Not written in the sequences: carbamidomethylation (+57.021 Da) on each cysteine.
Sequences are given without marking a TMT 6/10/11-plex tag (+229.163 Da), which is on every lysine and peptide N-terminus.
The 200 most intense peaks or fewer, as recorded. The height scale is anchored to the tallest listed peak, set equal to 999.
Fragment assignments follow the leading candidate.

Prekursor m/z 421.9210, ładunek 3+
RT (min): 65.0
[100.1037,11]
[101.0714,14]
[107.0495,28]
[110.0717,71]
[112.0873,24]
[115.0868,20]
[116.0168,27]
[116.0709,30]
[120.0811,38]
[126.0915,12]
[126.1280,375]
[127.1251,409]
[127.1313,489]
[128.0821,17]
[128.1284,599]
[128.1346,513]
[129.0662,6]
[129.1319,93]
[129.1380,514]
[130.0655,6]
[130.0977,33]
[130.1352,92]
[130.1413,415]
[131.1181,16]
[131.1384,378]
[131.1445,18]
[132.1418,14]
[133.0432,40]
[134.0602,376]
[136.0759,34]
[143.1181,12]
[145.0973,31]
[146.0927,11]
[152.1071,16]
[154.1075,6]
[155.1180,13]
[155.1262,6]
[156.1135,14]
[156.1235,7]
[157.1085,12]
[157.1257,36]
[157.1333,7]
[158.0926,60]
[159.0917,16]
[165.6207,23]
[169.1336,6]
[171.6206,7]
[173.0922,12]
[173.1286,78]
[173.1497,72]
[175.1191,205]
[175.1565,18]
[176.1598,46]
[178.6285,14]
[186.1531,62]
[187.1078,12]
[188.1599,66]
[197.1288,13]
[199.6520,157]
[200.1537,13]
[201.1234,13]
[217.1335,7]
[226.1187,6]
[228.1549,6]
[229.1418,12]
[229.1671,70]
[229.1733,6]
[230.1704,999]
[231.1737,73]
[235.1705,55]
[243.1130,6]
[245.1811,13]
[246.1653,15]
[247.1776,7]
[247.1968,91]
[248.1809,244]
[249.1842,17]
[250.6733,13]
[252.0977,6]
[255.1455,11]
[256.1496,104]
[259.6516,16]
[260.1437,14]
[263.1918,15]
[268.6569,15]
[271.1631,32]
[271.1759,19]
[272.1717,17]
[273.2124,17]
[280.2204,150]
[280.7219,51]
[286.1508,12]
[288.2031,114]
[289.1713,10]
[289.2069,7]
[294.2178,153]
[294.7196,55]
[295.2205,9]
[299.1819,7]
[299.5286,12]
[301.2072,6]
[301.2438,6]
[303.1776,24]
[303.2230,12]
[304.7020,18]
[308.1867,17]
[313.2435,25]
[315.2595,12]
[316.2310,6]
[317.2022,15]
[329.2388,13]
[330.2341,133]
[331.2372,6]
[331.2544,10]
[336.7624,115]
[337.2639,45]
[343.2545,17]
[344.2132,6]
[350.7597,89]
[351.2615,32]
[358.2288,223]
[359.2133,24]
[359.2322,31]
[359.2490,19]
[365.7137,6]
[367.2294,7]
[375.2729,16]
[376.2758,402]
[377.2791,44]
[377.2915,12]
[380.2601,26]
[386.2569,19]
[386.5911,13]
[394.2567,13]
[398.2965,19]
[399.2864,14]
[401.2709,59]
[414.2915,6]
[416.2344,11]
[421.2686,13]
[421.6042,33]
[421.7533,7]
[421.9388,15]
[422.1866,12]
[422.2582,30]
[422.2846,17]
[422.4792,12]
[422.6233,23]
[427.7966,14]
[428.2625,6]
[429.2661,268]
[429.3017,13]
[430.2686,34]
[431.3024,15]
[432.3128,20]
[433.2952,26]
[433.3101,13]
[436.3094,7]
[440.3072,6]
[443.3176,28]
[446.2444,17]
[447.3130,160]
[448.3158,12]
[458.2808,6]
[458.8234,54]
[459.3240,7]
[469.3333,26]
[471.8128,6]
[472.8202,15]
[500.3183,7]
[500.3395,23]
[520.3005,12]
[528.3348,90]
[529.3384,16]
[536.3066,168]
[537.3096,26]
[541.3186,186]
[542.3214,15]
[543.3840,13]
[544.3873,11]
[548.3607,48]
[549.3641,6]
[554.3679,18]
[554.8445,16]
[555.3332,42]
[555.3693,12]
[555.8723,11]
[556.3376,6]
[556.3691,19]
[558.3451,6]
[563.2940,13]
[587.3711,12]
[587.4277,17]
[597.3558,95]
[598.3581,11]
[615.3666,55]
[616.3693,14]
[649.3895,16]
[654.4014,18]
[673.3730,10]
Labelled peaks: y1 at 376.2758, y2 at 536.3066, y2^2 at 268.6569, y3 at 649.3895, b1 at 358.2288, b2 at 429.2661, b3 at 528.3348, b4 at 615.3666, y1-NH3 at 359.2490, y2-NH3^2 at 260.1437, b4-H2O at 597.3558, a1 at 330.2341, a2 at 401.2709, a3 at 500.3395, a4 at 587.3711, Imm-Q at 101.0714, Imm-C(cam) at 133.0432, intact tag at 230.1704, reporter at 126.1280, reporter at 127.1251, reporter at 127.1313, reporter at 128.1284, reporter at 128.1346, reporter at 129.1319, reporter at 129.1380, reporter at 130.1352, reporter at 130.1413, reporter at 131.1384, reporter at 131.1445, reporter+i at 132.1418, intact tag+i at 231.1737, a1+i at 331.2372, b1+i at 359.2322, y1+i at 377.2791, b2+i at 430.2686, b3+i at 529.3384, y2+i at 537.3096, b4-H2O+i at 598.3581, b4+i at 616.3693
Peptide candidates: {"QAVSLCK": "very strong"}
Mods: only the fixed ones | Elemental formula: C49[13C]8H100N12[15N]2O15S | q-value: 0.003 | Source protein: Acetyl-CoA carboxylase (EHUX00137_LOCUS42096, A0A7S3X210) | Stretches of unproven order: none

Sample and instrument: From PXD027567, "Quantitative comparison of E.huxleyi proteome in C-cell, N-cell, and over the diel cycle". Sample: Emiliania huxleyi. Cells sonicated in SDS buffer, FASP/on-filter tryptic digest, TMT labelling, C18 desalting; nanoLC (EASY-nLC 1000, C18, 4 h gradient) on Q Exactive HF. Peptides were generated by digestion with trypsin. Run on Q Exactive HF, fragmented with HCD.